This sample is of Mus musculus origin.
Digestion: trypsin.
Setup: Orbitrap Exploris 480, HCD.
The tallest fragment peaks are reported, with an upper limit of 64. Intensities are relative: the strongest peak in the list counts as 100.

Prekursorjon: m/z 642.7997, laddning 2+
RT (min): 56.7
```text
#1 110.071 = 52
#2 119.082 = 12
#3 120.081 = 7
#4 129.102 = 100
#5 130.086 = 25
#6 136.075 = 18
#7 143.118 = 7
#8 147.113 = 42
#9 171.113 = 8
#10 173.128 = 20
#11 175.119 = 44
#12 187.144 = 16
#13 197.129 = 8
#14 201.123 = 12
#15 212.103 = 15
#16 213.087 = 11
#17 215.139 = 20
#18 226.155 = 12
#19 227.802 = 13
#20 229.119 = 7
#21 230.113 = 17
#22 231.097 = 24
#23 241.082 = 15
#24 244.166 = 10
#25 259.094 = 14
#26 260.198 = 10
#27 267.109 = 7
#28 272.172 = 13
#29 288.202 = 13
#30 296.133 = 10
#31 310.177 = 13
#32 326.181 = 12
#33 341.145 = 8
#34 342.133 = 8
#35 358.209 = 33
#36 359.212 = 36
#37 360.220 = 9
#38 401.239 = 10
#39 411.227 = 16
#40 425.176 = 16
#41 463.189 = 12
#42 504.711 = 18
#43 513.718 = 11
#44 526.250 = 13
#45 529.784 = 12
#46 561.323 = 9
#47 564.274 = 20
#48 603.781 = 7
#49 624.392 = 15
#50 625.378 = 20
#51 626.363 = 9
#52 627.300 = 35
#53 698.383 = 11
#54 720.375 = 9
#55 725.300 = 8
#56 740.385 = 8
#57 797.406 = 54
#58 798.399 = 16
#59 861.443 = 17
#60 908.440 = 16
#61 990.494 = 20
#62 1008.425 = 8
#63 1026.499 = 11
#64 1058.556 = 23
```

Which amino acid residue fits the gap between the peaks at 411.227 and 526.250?
A gap of 115.023 fits aspartate (D), residue mass 115.027.

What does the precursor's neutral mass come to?
Take the m/z, subtract 1.00728, multiply what remains by 2, and you get 1283.585 Da.

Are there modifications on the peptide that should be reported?
No modifications to list.

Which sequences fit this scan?
EETQGITDTYK
Certainty: 99%
Other contenders: none

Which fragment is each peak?
y_1+ at 147.113; y_2+ at 310.177; y_3+ at 411.227; y_4+ at 526.250; y_5+ at 627.300; y_6+ at 740.385; y_7+ at 797.406; b_2+ at 259.094; y_1-H2O+ at 129.102; y_1-NH3+ at 130.086; y_8-NH3+ at 908.440; b_2-H2O+ at 241.082; b_3-H2O+ at 342.133; a_2+ at 231.097; Y immonium at 136.075

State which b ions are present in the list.
b2.

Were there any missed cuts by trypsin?
Zero missed sites.

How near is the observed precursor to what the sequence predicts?
The theoretical m/z is 642.8013, which gives an error of -2.6 ppm.

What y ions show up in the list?
y1, y2, y3, y4, y5, y6 and y7.